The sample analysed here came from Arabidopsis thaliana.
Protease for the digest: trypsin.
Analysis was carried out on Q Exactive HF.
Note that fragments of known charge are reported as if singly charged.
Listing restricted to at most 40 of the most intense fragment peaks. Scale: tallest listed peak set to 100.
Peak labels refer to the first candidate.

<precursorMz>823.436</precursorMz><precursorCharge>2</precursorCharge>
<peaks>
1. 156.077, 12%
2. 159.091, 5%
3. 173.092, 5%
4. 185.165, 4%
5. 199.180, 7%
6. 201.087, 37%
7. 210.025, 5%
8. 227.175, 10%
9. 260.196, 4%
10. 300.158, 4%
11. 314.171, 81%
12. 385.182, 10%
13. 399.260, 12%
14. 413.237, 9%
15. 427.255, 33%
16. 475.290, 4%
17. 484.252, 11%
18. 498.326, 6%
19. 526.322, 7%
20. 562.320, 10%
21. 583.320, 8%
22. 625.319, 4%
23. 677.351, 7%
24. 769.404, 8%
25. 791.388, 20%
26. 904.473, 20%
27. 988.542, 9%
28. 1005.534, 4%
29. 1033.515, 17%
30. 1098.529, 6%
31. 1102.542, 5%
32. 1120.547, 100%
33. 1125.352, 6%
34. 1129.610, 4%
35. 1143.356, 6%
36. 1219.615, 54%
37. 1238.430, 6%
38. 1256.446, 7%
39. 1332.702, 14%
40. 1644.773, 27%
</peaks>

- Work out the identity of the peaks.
  260.196,y2+ +LK
475.290,y4+ +SQ
562.320,y5+ +S
677.351,y6+ +D
791.388,y7+ +N
904.473,y8+ +L
1033.515,y9+ +E
1120.547,y10+ +S
1219.615,y11+ +V
1332.702,y12+ +L
201.087,b2+ +AE
314.171,b3+ +L
427.255,b4+ +L
526.322,b5+ +V
1102.542,y10-H2O+
173.092,a2+
399.260,a4+
498.326,a5+
199.180,int. LL-CO
227.175,int. LL

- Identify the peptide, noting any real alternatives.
  AELLVSELNDSSQLK 99%

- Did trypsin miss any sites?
  No missed cleavages.

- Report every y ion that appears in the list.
  y2, y4, y5, y6, y7, y8, y9, y10, y11 and y12.

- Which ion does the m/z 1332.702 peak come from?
  The ion observed at m/z 1332.702 is y12+. It represents the last 12 residues (LVSELNDSSQLK), charge 1+.

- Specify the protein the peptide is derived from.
  (thale cress) hypothetical protein (AT9943_LOCUS15448, A0A7G2EWV0), residues 53 to 67; it is shared, with other genes numbering 1.